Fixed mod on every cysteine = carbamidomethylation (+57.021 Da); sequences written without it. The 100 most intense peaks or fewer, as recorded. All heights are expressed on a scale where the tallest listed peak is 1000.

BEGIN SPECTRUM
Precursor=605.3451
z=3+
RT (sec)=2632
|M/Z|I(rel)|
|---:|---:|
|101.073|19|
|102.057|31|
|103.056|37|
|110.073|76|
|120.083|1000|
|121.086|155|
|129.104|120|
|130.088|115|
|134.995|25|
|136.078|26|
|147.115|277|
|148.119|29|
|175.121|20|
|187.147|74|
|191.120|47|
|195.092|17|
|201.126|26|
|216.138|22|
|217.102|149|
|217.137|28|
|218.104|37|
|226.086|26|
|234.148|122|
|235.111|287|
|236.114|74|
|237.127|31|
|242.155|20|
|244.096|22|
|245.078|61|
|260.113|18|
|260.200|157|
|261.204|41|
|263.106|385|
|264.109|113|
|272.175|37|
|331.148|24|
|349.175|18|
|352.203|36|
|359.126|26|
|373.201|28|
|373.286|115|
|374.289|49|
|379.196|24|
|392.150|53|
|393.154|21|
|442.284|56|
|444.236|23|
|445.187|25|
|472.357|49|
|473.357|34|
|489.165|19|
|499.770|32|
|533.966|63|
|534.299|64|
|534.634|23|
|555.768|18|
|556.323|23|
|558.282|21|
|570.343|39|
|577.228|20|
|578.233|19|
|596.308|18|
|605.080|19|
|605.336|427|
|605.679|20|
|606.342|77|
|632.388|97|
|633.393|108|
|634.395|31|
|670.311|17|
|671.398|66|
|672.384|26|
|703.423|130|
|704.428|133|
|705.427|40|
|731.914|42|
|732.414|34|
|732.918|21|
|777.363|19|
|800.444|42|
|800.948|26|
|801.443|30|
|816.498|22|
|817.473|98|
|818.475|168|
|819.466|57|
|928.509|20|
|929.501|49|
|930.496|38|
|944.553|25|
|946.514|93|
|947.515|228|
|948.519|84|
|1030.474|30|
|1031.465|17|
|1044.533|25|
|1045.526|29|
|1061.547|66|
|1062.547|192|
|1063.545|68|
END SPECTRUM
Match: TLHGPNHLQLIQLDSK 0.99
Calculated mass: 1812.9846 Da; Error: +15.9 ppm; Bonds covered: 8 of 15; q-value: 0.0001; Order not shown by the fragments: T1-L2, G4-H7, L10-L13
Peak annotations:
  147.115 y1
  234.148 y2
  349.175 y3
  816.498 y7
  944.553 y8
  731.914 y13^2+
  800.444 y14^2+
  533.966 y14^3+
  352.203 b3
  379.196 b7^2+
  499.770 b9^2+
  129.104 y1-18
  130.088 y1-17
  216.138 y2-18
  187.147 a2
  101.073 immonium Q
  110.073 immonium H
  148.119 y1 isotope
  534.299 y14^3+ isotope
  534.634 y14^3+ 2nd isotope
  732.414 y13^2+ isotope
  732.918 y13^2+ 2nd isotope
  800.948 y14^2+ isotope
  801.443 y14^2+ 2nd isotope
Looks chimeric with: FDENACVIIK/2 at m/z 604.81, with y2 260.200, b2 263.106, y3 373.286, b3 392.150, y4 472.357, y5 632.388, y6 703.423, y7 817.473, y8 946.514, y9 1061.547

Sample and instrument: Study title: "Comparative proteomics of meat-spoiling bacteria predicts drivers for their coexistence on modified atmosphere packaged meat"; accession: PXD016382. The sample: material: bacterial cells; medium: meat simulation medium; time: exponential growth phase. Proteolysis: trypsin. How were the spectra acquired? On Q Exactive HF-X, using HCD.